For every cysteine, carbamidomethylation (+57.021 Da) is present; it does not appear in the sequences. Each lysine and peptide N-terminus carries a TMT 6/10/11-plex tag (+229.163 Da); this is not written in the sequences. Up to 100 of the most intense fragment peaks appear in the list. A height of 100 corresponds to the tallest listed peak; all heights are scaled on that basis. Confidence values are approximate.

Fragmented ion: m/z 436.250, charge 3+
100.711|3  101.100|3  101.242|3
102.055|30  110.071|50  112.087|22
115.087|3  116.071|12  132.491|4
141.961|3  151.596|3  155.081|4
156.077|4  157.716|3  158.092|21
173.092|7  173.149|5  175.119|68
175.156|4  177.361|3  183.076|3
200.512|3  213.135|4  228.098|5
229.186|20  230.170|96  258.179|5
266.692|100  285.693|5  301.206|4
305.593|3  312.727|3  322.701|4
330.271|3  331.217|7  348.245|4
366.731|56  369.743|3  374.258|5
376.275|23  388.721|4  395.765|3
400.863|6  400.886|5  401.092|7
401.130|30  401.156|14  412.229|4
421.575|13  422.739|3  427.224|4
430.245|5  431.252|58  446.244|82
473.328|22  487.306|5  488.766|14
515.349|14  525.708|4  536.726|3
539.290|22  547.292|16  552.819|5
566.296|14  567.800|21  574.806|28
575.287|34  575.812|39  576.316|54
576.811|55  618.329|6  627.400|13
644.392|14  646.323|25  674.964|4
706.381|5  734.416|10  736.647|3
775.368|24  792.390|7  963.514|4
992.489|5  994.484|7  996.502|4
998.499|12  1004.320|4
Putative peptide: TDEAEKR
Assignment confidence: high, 95%
Modified residues: only the fixed ones
Elemental formula: C49[13C]8H97N13[15N]2O19
Share of listed intensity explained: 53%
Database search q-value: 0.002
Protein: PHD finger protein 12 (Phf12, A6HGZ8)
Species: Rattus norvegicus
Precursor neutral mass: 1305.728 Da
Stretches of unproven order: none
Explained peaks: imm. E = 102.055, imm. R-NH3 = 112.087, y1-NH3 = 158.092, y1 = 175.119, tag ion = 230.170, y2-NH3^2 = 258.179, y2^2 = 266.692, y3-NH3^2 = 322.701, b1 = 331.217, y4^2 = 366.731, y5-NH3^2 = 422.739, precursor-H2O^3 = 430.245, y5^2 = 431.252, b2 = 446.244, int. EK = 487.306, y6^2 = 488.766, y2-NH3 = 515.349, a3 = 547.292, b3 = 575.287, a4 = 618.329, y3-NH3 = 644.392, b4 = 646.323, b5 = 775.368

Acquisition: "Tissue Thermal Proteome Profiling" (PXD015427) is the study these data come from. The sample is from Rattus norvegicus. Heated tissue or blood lysates processed with modified SP3, trypsin digestion, TMT10 labelling; shotgun LC-MS/MS on Q Exactive and Orbitrap Fusion Lumos. Cleaved with trypsin. The spectra were recorded with HCD fragmentation.